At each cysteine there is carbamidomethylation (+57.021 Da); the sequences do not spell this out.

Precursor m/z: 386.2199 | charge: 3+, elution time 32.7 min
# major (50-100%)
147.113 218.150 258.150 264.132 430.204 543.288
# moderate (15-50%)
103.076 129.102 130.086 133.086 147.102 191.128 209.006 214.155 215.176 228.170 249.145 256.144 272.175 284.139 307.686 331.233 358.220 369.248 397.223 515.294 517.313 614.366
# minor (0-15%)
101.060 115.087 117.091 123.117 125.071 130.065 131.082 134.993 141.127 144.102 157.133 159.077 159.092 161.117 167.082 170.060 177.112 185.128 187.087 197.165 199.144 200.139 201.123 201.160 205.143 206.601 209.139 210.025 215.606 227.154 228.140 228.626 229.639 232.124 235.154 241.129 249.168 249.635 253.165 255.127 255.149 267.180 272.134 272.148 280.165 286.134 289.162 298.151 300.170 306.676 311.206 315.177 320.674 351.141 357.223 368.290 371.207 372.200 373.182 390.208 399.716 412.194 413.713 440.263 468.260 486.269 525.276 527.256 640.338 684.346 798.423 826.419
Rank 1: GTRDLPWLAK - 99%
Mods: none
Chemical formula: C53H85N15O14
Calculated monoisotopic mass: 1155.6400 Da
Bond coverage: 8 of 9
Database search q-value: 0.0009
Fragment matches:
- y(1)-H2O, 129.102
- y(1)-NH3, 130.086
- a(2), 131.082
- y(1), 147.113
- b(2), 159.077
- imm(W), 159.092
- y(2)-H2O, 200.139
- y(2)-NH3, 201.123
- b(4)-H2O²⁺, 206.601
- b(4)²⁺, 215.606
- y(2), 218.150
- b(5)²⁺, 272.148
- b(3)-NH3, 298.151
- y(5)²⁺, 307.686
- b(3), 315.177
- b(6)²⁺, 320.674
- y(3), 331.233
- WLA internal, 371.207
- TRD internal, 373.182
- LPW internal, 397.223
- b(4)-H2O, 412.194
- b(7)²⁺, 413.713
- b(4), 430.204
- PWLA internal, 468.260
- TRDL internal, 486.269
- a(5), 515.294
- y(4), 517.313
- b(5)-H2O, 525.276
- b(5), 543.288
- y(5), 614.366
- b(6), 640.338
- a(7), 798.423
- b(7), 826.419

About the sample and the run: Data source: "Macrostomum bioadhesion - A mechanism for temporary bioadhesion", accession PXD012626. The sample is from Macrostomum lignano. The sample: strain: DV1; material: adhesive footprints. Protein cleavage by trypsin. Acquisition details: instrument Q Exactive, fragmentation HCD.